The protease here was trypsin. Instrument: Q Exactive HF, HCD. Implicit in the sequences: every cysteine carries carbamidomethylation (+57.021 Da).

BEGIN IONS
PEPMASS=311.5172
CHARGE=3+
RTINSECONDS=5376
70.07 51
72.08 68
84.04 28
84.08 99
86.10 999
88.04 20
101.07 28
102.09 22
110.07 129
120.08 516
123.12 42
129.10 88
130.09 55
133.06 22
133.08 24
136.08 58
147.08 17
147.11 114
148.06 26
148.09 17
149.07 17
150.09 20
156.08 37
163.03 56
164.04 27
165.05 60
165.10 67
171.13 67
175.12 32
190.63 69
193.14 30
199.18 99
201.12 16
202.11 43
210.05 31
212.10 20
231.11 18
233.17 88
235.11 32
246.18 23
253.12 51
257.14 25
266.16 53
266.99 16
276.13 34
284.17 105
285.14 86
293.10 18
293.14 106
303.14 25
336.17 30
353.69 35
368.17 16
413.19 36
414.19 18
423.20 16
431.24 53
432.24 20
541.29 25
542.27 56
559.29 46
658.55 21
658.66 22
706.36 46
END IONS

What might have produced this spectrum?
LLFQFHK
Confidence: 98%
Other possibilities: none close

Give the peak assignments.
84.04	Imm-Q-NH3
84.08	Imm-K-NH3
86.10	Imm-L/I
101.07	Imm-Q
110.07	Imm-H
120.08	Imm-F
129.10	y1-H2O
130.09	y1-NH3
147.11	y1
199.18	a2
257.14	FH-CO internal
266.16	y2-H2O
276.13	FQ internal
284.17	y2
285.14	FH internal
353.69	y5++
413.19	QFH internal
431.24	y3
541.29	y4-H2O
542.27	y4-NH3
559.29	y4
706.36	y5

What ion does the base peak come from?
m/z 86.10 is assigned as Imm-L/I, that is, the immonium ion of leucine or isoleucine.

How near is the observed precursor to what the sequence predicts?
The m/z should be 311.5166 in theory, so the error is +1.9 ppm.

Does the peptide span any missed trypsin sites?
Missed sites: 0.

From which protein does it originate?
Uncharacterized protein F23B12.7 (F23B12.7, Q19753, Caenorhabditis elegans), residues 448 to 454.